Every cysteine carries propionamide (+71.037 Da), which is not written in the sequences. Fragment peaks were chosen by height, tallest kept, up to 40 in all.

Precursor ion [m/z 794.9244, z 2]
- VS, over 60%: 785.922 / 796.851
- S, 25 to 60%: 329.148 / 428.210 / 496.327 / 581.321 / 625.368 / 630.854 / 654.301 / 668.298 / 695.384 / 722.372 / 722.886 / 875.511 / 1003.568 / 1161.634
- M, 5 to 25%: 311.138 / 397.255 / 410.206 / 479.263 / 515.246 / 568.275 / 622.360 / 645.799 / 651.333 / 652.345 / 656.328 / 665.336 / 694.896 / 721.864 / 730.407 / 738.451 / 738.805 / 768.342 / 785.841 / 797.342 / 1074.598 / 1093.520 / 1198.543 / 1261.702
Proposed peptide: EAQVSAQHLEVHLK (confidence 99%)
Precursor mass error: -1.7 ppm; Backbone bonds with an ion: 13 of 13; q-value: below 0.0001; Source protein: Citron Rho-interacting kinase (CIT, O14578); Species: Homo sapiens; Order not shown by the fragments: none
Assigned peaks: 785.922 precursor-H2O++, 1161.634 y(10), 630.854 y(11)++, 581.321 y(10)++, 1003.568 y(8), 496.327 y(4), 428.210 b(4), 329.148 b(3), 625.368 y(5), 875.511 y(7), 738.451 y(6), 665.336 b(12)++, 479.263 int(HLEV), 1074.598 y(9), 656.328 b(12)-H2O++, 397.255 y(3), 515.246 b(5), 694.896 y(12)++, 568.275 b(6)-H2O, 721.864 b(13)++, 1093.520 b(10), 730.407 y(13)++, 311.138 b(3)-H2O, 410.206 b(4)-H2O

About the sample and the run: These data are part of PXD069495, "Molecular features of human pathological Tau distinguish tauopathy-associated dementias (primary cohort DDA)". This sample is of Homo sapiens origin. Sample conditions: material: cerebral cortex; clinical group: chronic traumatic encephalopathy; extract: sarkosyl-insoluble fraction. The proteins were cleaved with trypsin. The experiment used timsTOF Pro as its mass spectrometer.